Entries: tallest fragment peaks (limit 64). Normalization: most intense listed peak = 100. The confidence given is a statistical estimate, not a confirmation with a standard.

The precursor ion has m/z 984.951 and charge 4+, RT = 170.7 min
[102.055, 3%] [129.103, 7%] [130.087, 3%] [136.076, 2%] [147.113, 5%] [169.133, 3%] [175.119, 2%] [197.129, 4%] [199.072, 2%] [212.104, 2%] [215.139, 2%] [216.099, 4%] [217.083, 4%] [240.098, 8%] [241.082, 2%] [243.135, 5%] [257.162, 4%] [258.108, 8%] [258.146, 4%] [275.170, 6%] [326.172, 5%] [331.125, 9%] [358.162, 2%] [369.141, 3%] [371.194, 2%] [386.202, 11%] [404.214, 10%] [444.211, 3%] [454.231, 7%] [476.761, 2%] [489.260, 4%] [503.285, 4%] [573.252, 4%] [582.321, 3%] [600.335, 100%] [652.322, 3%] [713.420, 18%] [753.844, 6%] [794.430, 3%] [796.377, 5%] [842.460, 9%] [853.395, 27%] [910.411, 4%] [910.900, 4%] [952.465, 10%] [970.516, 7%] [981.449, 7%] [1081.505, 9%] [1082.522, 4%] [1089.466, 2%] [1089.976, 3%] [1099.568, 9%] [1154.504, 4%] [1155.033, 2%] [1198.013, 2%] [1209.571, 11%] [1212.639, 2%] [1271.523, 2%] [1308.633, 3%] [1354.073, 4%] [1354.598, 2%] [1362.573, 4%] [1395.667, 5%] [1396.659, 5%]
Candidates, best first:
  LKNGFPHPEPDC[Carbamidomethyl]NPSEAASEESNSEIEQEIPVEQK selected as M+1, probability 90%
PTMs: carbamidomethylation on C12
Calculated mass: 3934.7803 Da
Protein match: Nucleolar RNA helicase 2 (DDX21, Q9NR30)
Position in protein: 150-184
Species: Homo sapiens
Measured neutral mass: 3935.775 Da (M+1 peak)
Peak labels:
  102.06 imm E
  129.10 y1-H2O
  130.09 y1-NH3
  147.11 y1
  169.13 int. PV-CO
  197.13 int. PV
  199.07 int. SE-H2O
  212.10 int. NP
  215.14 int. EI-CO
  217.08 int. SE
  240.10 int. EQ-H2O
  243.14 int. EI
  257.16 y2-H2O
  258.11 int. EQ
  258.15 y2-NH3
  275.17 y2
  326.17 int. PVE
  331.13 int. ESN
  371.19 int. IEQ
  386.20 y3-H2O
  404.21 y3
  444.21 int. NSEI
  454.23 int. PVEQ
  476.76 y8-H2O^2
  503.29 y4
  582.32 y5-H2O
  600.34 y5
  713.42 y6
  753.84 b13^2
  794.43 b7
  842.46 y7
  910.41 b16^2
  970.52 y8
  981.45 b18^2
  1082.52 y9-NH3
  1089.47 b20^2
  1089.98 b20^2 M+1
  1099.57 y9
  1212.64 y10
  1354.07 b25-NH3^2
  1362.57 b25^2

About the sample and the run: Sample source (organism): Homo sapiens. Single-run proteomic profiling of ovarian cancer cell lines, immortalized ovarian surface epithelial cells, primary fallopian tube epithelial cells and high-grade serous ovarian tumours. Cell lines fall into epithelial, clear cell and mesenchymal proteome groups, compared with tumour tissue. Sample conditions: material: cell line; strain: PEO1. Protein cleavage by trypsin. Spectra were acquired by HCD fragmentation.